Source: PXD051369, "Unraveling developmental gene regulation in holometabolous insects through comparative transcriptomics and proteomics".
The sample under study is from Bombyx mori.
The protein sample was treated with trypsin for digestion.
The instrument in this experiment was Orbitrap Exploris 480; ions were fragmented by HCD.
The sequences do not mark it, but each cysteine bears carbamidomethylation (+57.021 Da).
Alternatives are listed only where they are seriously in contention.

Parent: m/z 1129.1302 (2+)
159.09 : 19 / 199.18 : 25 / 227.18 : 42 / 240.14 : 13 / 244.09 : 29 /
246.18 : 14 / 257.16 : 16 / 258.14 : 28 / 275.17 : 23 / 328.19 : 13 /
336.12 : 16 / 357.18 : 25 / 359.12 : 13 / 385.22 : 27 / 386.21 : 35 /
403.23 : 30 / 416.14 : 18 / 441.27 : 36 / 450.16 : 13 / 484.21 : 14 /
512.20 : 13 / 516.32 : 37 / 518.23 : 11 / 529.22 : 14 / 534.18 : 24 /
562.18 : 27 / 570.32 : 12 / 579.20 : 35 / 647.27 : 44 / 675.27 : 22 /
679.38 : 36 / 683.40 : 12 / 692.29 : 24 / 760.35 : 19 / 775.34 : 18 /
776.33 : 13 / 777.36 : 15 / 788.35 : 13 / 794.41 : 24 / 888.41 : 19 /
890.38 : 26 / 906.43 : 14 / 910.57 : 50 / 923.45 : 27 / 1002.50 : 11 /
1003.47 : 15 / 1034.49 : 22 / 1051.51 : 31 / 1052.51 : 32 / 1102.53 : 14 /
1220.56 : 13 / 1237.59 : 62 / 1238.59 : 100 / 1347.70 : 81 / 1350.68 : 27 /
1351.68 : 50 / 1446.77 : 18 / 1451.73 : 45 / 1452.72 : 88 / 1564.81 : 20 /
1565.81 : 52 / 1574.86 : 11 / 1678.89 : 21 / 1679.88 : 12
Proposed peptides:
1. ILVDIEKVPYEQAWDLVVK 90%
Mods: none
Chemical formula: C107H169N23O30
Calculated mass: 2256.2406 Da
Precursor error: +2.3 ppm
Matched intensity: 18%
Order taken from the database: V3-D4, I5-E6, P9-V17, V18-K19
Annotated peaks: 246.18: y2, 1347.70: y11, 1446.77: y12, 1574.86: y13, 227.18: b2, 441.27: b4, 683.40: b6, 910.57: b8, 199.18: a2, 159.09: W immonium
Likely co-fragmented peptide: YGDNELLTLWQEDYLQQK [z=2] - 275.17: y2, 336.12: b3, 403.23: y3, 516.32: y4, 579.20: b5, 679.38: y5, 692.29: b6, 794.41: y6, 906.43: b8, 923.45: y7, 1051.51: y8, 1237.59: y9, 1350.68: y10, 1451.73: y11, 1564.81: y12